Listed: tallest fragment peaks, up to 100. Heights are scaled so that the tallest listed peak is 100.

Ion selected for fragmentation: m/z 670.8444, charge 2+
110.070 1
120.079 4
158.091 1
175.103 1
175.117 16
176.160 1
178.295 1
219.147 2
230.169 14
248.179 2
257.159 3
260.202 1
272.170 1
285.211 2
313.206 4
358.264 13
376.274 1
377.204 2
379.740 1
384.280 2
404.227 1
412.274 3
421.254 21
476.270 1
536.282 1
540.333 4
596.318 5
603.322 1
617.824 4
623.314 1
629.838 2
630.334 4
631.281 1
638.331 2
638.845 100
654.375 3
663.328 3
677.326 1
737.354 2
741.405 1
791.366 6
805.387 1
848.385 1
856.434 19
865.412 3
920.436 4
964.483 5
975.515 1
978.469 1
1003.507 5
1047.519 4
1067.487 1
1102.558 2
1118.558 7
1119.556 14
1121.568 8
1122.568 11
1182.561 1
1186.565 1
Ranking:
#1 [TMT6plex]-M[Oxidation]VQNSDFVR - very high
Theoretical neutral mass: 1339.6757 Da | Mass error: -1.1 ppm | Backbone bonds with an ion: 8 of 8 | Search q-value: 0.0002 | Protein match: Peptidyl-prolyl cis-trans isomerase FKBP10 (Fkbp10, Q61576) | Protein positions: 169-177 | Protein's organism: Mus musculus
Fragment assignments:
ion	m/z
F immonium	120.079
y1-NH3	158.091
y1	175.117
cleaved tag	230.169
y2-NH3	257.159
b1	377.204
y3-NH3	404.227
b2-CH4SO	412.274
y3	421.254
b2	476.270
y4	536.282
b3-CH4SO	540.333
y5	623.314
parent-CH4SO(2+)	638.845
b4-CH4SO	654.375
y6	737.354
b5-CH4SO	741.405
y7-NH3	848.385
b6-CH4SO	856.434
y7	865.412
b6	920.436
y8	964.483
b7-CH4SO	1003.507
b7	1067.487

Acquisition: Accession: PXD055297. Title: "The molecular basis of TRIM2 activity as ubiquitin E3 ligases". The study covers Homo sapiens and Mus musculus. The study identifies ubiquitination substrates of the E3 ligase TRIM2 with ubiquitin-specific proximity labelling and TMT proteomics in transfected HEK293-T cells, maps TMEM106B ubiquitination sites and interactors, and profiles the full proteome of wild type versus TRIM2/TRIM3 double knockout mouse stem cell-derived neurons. Recorded for this sample: method: TMT isobaric labelling, high pH reversed-phase fractionation, nanoLC-MS/MS DDA; fraction: fraction 7. The digest was prepared with trypsin. The method of fragmentation was HCD.